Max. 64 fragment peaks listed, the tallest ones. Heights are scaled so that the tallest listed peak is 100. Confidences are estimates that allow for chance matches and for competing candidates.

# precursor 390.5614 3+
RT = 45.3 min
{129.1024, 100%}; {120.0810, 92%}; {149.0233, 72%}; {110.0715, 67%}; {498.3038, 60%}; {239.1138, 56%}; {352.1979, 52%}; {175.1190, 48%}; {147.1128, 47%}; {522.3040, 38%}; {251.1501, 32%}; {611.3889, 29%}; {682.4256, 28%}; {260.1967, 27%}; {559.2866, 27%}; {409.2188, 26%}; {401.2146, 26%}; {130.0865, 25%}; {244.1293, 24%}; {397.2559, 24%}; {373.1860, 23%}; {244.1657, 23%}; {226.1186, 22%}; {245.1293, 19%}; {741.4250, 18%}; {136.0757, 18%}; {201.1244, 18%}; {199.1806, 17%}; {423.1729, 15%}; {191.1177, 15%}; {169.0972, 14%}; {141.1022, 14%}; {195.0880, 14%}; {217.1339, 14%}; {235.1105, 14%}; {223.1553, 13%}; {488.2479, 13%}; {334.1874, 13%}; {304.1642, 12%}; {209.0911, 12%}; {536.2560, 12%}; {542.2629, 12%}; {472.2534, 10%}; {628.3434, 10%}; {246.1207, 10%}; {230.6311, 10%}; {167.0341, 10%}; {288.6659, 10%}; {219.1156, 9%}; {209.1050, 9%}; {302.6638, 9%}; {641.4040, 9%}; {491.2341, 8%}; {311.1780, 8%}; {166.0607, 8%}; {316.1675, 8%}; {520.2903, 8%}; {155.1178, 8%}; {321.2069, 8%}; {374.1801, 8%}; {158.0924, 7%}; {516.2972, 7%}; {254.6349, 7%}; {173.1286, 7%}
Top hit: DKFPAITHLK (very strong)
Chemical formula: C55H88N14O14
Calculated mass: 1168.6604 Da
Mass error: +1.6 ppm
Share of listed intensity explained: 49%
Backbone bonds with an ion: 7 of 9
Protein: Mediator of RNA polymerase II transcription subunit 16 (MED16, Q9Y2X0)
Protein positions: 275-284
Measured neutral mass: 1168.662 Da
What each peak is:
110.0715: H immonium
120.0810: F immonium
129.1024: y1-H2O
130.0865: y1-NH3
147.1128: y1
226.1186: b2-H2O
244.1293: b2
260.1967: y2
316.1675: int. FPA
334.1874: int. ITH-H2O
352.1979: int. ITH
373.1860: b3-H2O
397.2559: y3
488.2479: b4
498.3038: y4
520.2903: int. PAITH
542.2629: b5-NH3
559.2866: b5
611.3889: y5
682.4256: y6

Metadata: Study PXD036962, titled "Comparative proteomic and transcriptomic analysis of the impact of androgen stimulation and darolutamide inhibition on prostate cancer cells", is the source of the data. Derived from Homo sapiens. The sample: strain: VCaP; material: prostate cancer cell line. Cleaved with trypsin. Tandem mass spectra were obtained on Q Exactive Plus by means of HCD fragmentation.